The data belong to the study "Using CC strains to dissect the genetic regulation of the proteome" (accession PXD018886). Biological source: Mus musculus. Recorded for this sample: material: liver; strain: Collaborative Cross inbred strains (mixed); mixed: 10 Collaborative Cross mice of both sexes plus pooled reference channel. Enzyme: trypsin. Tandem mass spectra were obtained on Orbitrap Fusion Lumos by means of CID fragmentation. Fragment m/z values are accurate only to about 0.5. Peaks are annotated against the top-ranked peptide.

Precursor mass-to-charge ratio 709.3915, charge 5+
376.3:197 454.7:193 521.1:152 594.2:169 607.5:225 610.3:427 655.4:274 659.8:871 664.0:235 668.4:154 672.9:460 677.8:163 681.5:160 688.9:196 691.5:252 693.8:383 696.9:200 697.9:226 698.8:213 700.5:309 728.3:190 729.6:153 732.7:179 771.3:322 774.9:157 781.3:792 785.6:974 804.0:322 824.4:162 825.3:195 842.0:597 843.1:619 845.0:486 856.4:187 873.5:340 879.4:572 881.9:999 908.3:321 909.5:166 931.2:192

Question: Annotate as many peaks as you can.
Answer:
- 881.9: y13^2
- 785.6: b11^2
- 842.0: b12^2
- 879.4: y21^3
- 804.0: y19^3
- 771.3: b4
- 908.3: b5
- 664.0: y9^2
- 607.5: y8^2
- 696.9: y16^3
- 454.7: b5^2
- 931.2: y14^2
- 728.3: b10^2
- 856.4: y7
- 909.5: b5 isotope

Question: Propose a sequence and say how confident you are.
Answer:
#1 [+229.1629]-WILEHPESAYNLVNSPHLK[+229.1629]PAWVLDR, probability 99%